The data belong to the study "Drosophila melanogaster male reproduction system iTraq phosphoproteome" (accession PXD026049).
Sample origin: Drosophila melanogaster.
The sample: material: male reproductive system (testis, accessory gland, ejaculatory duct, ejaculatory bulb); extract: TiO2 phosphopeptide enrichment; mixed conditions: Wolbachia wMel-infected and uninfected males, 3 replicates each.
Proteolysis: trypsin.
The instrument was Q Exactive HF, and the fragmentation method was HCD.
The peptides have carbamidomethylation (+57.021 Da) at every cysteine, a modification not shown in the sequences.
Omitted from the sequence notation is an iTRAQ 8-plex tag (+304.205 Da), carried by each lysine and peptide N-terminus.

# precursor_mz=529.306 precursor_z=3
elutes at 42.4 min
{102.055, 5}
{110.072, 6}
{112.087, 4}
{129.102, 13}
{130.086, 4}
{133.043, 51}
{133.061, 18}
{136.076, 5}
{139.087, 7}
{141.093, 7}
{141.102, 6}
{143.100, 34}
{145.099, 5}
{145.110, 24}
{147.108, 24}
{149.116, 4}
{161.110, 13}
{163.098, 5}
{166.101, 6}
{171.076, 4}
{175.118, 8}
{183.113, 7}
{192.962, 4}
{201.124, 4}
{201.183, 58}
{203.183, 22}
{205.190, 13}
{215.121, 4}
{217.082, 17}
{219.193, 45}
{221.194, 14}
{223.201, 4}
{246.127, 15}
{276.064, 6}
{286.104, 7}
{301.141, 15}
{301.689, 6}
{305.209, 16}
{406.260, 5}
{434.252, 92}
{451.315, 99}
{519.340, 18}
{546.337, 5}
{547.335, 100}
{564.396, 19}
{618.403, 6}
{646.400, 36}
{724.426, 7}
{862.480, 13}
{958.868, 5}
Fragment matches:
| m/z | ion |
|---|---|
| 451.315 | y1 +K |
| 564.396 | y2 +L |
| 724.426 | y3 +C |
| 434.252 | b1 +E |
| 547.335 | b2 +L |
| 646.400 | b3 +V |
| 862.480 | b5 +TD |
| 406.260 | a1 |
| 519.340 | a2 |
| 618.403 | a3 |
| 183.113 | internal VT-H2O |
| 201.124 | internal VT |
| 217.082 | internal TD |
| 276.064 | internal DC |
| 102.055 | E immonium |
| 133.043 | C(cam) immonium |
| 305.209 | intact tag |
Candidates, best first:
1) ELVTDCLK, very strong
Mods: only the fixed ones | Chemical formula: C55[13C]14H120N16[15N]2O21S | Matched intensity: 55% | Backbone bonds with an ion: 6 of 7 | Species: Drosophila melanogaster